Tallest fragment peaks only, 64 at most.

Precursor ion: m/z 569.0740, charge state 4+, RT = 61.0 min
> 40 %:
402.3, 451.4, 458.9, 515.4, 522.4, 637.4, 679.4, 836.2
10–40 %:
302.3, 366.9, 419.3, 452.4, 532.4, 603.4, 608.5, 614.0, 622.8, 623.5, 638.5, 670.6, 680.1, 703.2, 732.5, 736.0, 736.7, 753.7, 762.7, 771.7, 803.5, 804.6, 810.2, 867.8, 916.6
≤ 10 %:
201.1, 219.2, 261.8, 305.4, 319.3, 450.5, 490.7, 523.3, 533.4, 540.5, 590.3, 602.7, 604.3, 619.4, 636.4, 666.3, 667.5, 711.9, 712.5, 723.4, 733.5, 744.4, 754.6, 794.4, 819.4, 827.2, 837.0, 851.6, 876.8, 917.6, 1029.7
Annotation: 261.8 -> y2++, 302.3 -> b3++, 319.3 -> y3++, 366.9 -> b4++ or y4-H2O++, 402.3 -> b5++, 419.3 -> b1, 451.4 -> y1, 452.4 -> y1 M+1, 458.9 -> b6++, 515.4 -> b7++, 522.4 -> y2, 523.3 -> y2 M+1, 532.4 -> b2, 533.4 -> b2 M+1, 603.4 -> b3, 604.3 -> b3 M+1, 614.0 -> y8-H2O++, 619.4 -> y3-H2O, 622.8 -> y8++, 637.4 -> y3, 638.5 -> y3 M+1, 670.6 -> y9-H2O++, 679.4 -> y9++, 711.9 -> b10++, 732.5 -> b4, 736.0 -> y10++, 753.7 -> b11-H2O++, 762.7 -> b11++ or y11-H2O++, 771.7 -> y11++, 803.5 -> b5, 804.6 -> b5 M+1, 810.2 -> b12-H2O++, 827.2 -> y12-H2O++, 836.2 -> y12++, 851.6 -> y5, 876.8 -> b13++, 916.6 -> b6, 917.6 -> b6 M+1, 1029.7 -> b7
Assignment: (itraq8)-NLAEALLTYETLDAK(itraq8)
How sure: firm
Formula: C88[13C]14H169N23[15N]2O32
Calculated mass: 2272.2776 Da
Error: -4.7 ppm
Explained intensity: 81%
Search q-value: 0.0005
From protein: ATP-dependent zinc metalloprotease YME1L1 (Yme1l1, Q925S8)
Precursor neutral mass: 2272.267 Da

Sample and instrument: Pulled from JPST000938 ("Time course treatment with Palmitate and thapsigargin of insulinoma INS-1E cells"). The biological source of the sample is Rattus rattus. Sample conditions: material: INS-1E insulinoma cells; strain: INS-1E. Proteins were proteolysed with trypsin. Fragmentation: CID; instrument: LTQ Orbitrap Velos. Fragment m/z values are accurate only to about 0.5.